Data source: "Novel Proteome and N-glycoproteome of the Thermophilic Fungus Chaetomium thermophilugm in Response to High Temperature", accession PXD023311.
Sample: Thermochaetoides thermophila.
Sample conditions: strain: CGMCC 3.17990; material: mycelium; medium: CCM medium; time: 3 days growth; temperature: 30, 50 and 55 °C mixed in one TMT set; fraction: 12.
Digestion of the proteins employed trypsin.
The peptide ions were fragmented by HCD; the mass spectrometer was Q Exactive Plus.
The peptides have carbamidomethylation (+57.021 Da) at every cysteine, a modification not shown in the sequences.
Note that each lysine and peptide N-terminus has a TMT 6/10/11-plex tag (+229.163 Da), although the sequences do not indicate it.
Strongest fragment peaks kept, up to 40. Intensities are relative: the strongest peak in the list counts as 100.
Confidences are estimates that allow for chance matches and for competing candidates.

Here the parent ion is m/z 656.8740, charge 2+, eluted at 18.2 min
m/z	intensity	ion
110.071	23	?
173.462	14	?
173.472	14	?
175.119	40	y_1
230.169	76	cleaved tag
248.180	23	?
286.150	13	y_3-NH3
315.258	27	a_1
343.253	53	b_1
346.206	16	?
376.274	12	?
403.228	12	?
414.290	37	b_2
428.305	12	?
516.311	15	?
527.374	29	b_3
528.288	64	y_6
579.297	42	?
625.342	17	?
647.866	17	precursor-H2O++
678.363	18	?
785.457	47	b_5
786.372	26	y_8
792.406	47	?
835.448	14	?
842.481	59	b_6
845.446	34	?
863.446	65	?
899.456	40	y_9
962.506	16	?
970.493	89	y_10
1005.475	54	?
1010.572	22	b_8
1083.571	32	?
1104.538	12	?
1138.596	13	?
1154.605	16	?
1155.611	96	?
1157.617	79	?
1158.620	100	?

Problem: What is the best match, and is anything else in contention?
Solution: LALEEGPAAGR
Reliability: firm, 99%
Probable co-eluting peptide: DYAVGGAVCSNQIVER/3 at m/z 656.33, with y_3 403.228, y_4 516.311, b_3 579.297, b_4 678.363, b_6 792.406, y_7 845.446, b_7 863.446, b_8 962.506, y_8 1005.475, y_9 1104.538